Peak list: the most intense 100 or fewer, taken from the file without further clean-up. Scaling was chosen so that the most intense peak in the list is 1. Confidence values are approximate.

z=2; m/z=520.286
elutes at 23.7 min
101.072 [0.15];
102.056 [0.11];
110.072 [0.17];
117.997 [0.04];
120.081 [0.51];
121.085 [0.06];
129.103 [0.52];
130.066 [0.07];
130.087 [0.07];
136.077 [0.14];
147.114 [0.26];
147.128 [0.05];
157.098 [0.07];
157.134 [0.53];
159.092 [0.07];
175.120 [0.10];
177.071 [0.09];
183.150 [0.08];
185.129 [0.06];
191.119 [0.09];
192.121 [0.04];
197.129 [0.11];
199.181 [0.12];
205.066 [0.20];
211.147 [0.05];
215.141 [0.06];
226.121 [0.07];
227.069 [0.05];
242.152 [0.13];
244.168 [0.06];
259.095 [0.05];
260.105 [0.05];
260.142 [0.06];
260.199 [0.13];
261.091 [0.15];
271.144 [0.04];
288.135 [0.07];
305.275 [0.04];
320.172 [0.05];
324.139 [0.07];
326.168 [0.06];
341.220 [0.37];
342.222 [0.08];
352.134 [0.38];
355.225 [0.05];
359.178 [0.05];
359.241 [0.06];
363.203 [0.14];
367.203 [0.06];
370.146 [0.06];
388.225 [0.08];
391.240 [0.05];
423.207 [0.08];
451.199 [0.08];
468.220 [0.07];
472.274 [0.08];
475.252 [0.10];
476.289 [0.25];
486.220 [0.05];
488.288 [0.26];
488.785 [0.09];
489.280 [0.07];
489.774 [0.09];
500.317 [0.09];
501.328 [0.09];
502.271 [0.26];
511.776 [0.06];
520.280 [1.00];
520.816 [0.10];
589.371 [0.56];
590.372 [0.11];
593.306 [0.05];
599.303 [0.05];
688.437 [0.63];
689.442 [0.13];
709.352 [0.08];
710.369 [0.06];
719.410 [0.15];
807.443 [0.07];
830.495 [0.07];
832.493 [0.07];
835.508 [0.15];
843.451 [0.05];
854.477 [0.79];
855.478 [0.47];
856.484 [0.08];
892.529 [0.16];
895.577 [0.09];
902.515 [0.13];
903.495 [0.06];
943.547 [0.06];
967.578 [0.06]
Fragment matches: 175.120 [y1], 363.203 [y3], 476.289 [y4], 589.371 [y5], 688.437 [y6], 835.508 [y7], 892.529 [y8], 205.066 [b2], 352.134 [b3], 451.199 [b4], 288.135 [b3-64], 177.071 [a2], 324.139 [a3], 423.207 [a4], 488.288 [p-64^2], 511.776 [p-17^2], 120.081 [imm. F], 121.085 [imm. F M+1], 488.785 [p-64^2 M+1], 590.372 [y5 M+1], 689.442 [y6 M+1]
Proposed sequence: M[Oxidation]GFVIITSR (99%)
Modifications: oxidation on M1; Formula: C46H78N12O13S; Matched intensity: 32%; Bonds covered: 7 of 8; Species: Acididesulfobacillus acetoxydans; Residues whose order the peaks leave open: T7-S8
Probably mixed in: QDELLQISYKPPK, 3+, precursor 520.29. Ions: 147.114 [y1], 244.168 [y2], 341.220 [y3], 486.220 [b4], 599.303 [b5], 719.410 [y6], 832.493 [y7]

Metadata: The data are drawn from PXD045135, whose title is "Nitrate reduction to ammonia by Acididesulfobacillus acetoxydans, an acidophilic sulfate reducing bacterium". Source species: Acididesulfobacillus acetoxydans. Cells sonicated, proteins reduced, alkylated, captured by protein aggregation capture, trypsin digested, C8 cleanup; nanoLC EASY-nLC1000 C18 50 min gradient, Orbitrap Exploris 480 DDA, MaxQuant LFQ. The sample: strain: DSM 29876; material: cells; medium: anoxic basal medium with glycerol and yeast extract; time: mid-exponential phase; treatment: nitrate as electron acceptor (20 mM nitrate). Proteins were proteolysed with trypsin. MS/MS on Orbitrap Exploris 480, fragmentation by HCD.